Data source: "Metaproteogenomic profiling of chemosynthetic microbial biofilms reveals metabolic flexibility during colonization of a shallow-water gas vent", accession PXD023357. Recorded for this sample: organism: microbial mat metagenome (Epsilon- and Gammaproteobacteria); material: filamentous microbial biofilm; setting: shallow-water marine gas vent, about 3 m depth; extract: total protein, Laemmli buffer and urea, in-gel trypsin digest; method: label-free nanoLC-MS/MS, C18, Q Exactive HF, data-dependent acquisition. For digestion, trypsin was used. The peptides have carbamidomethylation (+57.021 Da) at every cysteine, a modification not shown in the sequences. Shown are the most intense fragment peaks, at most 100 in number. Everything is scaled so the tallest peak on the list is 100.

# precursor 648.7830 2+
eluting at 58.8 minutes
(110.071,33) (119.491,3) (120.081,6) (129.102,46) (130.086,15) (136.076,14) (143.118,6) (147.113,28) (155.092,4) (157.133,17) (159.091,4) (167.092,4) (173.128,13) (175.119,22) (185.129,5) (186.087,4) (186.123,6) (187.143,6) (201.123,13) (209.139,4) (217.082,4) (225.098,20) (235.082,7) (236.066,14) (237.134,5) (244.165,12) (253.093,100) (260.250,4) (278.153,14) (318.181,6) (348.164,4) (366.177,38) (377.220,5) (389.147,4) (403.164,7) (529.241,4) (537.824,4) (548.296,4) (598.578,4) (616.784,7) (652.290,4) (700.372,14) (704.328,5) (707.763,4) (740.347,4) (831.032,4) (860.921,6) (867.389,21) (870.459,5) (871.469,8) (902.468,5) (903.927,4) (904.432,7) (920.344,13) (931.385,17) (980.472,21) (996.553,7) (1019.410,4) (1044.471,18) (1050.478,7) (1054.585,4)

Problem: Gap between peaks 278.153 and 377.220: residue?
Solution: gap=99.067; residue=valine (V); residue mass=99.068

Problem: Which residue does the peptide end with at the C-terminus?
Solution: The residue is lysine (K).

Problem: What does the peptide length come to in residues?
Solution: Residue count: 10.

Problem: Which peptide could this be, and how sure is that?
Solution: DHLYEM(ox)DVMK (prob. 99%)

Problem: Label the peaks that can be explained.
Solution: 110.071 is imm. H, 129.102 is y1-18, 130.086 is y1-17, 136.076 is imm. Y, 147.113 is y1, 225.098 is a2, 235.082 is b2-18, 253.093 is b2, 278.153 is y2, 348.164 is b3-18, 366.177 is b3, 377.220 is y3, 403.164 is b6(2+), 529.241 is b4, 616.784 is prec-64(2+), 704.328 is y6-64, 867.389 is y7-64, 920.344 is b7, 931.385 is y7, 980.472 is y8-64, 1019.410 is b8, 1044.471 is y8

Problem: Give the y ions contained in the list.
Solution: y1, y2, y3, y7 and y8.